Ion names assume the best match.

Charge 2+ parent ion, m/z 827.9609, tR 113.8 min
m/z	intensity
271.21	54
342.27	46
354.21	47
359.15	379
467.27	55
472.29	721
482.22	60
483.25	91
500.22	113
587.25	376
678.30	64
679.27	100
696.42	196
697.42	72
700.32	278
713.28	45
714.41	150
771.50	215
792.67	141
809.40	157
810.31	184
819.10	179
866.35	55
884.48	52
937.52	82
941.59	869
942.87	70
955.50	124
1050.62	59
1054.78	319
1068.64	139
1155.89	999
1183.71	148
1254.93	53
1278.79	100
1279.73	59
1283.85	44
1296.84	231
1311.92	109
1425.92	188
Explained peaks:
* 359.15 = y3
* 472.29 = y4
* 587.25 = y5
* 700.32 = y6
* 771.50 = y7
* 941.59 = y9
* 1054.78 = y10
* 1155.89 = y11
* 1254.93 = y12
* 1311.92 = y13
* 1425.92 = y14
* 713.28 = y14 2+
* 500.22 = b5
* 714.41 = b7
* 884.48 = b9
* 955.50 = b10
* 1068.64 = b11
* 1183.71 = b12
* 1296.84 = b13
* 342.27 = y3-NH3
* 482.22 = b5-H2O
* 483.25 = b5-NH3
* 696.42 = b7-H2O
* 809.40 = b8-H2O
* 866.35 = b9-H2O
* 937.52 = b10-H2O
* 1050.62 = b11-H2O
* 1278.79 = b13-H2O
* 810.31 = b8-NH3 or y8-H2O
* 819.10 = precursor-H2O 2+
Suggested sequence: TQNGVTIIGAIDLPSR [0.99]
Modifications: none; Calculated mass: 1653.9050 Da; Precursor mass error: +1.4 ppm; Matched intensity: 90%; Bonds covered: 11 of 15; From protein: NAD(P) transhydrogenase, mitochondrial (PAPYR_8461, B0F474); Position in protein: 844-859; Taxon: Paratrimastix pyriformis; Residues the ladder does not order: T1-Q2, I8-G9, P14-R16

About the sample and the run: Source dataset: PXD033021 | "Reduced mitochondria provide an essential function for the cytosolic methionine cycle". Species sampled: Paratrimastix pyriformis. Conditions of this sample: material: cells; tmt channels: differential centrifugation subcellular fractions (LOPIT). The enzyme used for digestion was trypsin. The instrument was Orbitrap Fusion, and the fragmentation method was CID. Expect fragment mass errors of up to 0.5 m/z.